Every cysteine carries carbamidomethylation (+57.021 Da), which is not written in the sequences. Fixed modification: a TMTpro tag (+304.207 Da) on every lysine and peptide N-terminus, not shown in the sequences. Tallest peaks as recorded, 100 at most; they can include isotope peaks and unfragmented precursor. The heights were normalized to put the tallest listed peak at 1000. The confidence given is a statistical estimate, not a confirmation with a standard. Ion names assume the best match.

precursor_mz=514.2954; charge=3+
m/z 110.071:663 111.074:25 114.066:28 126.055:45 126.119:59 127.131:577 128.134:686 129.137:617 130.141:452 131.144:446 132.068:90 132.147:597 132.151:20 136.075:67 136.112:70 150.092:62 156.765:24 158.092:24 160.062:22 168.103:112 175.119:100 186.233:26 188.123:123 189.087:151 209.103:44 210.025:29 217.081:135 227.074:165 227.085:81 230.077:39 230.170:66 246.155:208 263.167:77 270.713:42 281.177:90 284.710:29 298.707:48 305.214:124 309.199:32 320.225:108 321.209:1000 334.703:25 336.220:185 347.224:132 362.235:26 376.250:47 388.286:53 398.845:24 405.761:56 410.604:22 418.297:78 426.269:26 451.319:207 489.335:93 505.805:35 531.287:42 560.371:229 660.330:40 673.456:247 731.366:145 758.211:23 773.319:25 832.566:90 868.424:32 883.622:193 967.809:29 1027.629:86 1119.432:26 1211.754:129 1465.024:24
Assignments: 110.071 [imm(H)], 111.074 [imm(H) M+1], 126.119 [tag reporter], 127.131 [tag reporter], 128.134 [tag reporter], 129.137 [tag reporter], 130.141 [tag reporter], 131.144 [tag reporter], 132.147 [tag reporter], 132.151 [tag reporter], 158.092 [y1-NH3], 175.119 [y1], 246.155 [y2], 305.214 [cleaved tag], 376.250 [b1], 405.761 [b5²⁺], 489.335 [b2], 505.805 [b7²⁺], 531.287 [y5], 560.371 [b3], 660.330 [y6], 673.456 [b4], 731.366 [y7], 868.424 [y8]
First choice: AIALHAEGIDAR
Reliability: 99%
Calculated monoisotopic mass: 1539.8694 Da | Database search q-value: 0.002 | Neutral mass: 1539.864 Da | Order not shown by the fragments: G8-D10

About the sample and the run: Proteins were subjected to digestion with trypsin. The experiment used Orbitrap Exploris 480 as its mass spectrometer. Note that fragments of known charge are reported as if singly charged.